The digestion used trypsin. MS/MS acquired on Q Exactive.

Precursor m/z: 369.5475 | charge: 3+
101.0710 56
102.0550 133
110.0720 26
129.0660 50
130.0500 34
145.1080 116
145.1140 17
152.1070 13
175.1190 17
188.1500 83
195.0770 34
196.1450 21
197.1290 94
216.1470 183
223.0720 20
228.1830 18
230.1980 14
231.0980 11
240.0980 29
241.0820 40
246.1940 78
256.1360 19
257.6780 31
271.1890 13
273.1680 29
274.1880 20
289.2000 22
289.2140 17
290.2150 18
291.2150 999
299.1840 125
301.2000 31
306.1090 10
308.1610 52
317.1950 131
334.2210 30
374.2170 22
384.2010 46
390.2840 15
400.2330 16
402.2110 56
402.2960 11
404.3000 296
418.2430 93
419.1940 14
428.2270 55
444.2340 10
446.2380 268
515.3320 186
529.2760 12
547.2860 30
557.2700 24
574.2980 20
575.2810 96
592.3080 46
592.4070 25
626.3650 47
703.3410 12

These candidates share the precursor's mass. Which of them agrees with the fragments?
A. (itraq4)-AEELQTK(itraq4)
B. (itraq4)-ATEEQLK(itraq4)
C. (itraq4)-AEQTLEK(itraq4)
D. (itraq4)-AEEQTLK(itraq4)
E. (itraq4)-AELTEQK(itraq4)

(itraq4)-ATEEQLK(itraq4) (B).

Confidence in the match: 0.99
Peak identities:
- 101.0710: immonium Q
- 102.0550: immonium E
- 145.1080: tag ion
- 188.1500: a1
- 216.1470: b1
- 231.0980: internal TE
- 274.1880: y1-NH3
- 289.2000: a2
- 291.2150: y1
- 299.1840: b2-H2O
- 317.1950: b2
- 404.3000: y2
- 418.2430: a3
- 428.2270: b3-H2O
- 446.2380: b3
- 515.3320: y3-NH3
- 547.2860: a4
- 557.2700: b4-H2O
- 575.2810: b4
- 703.3410: b5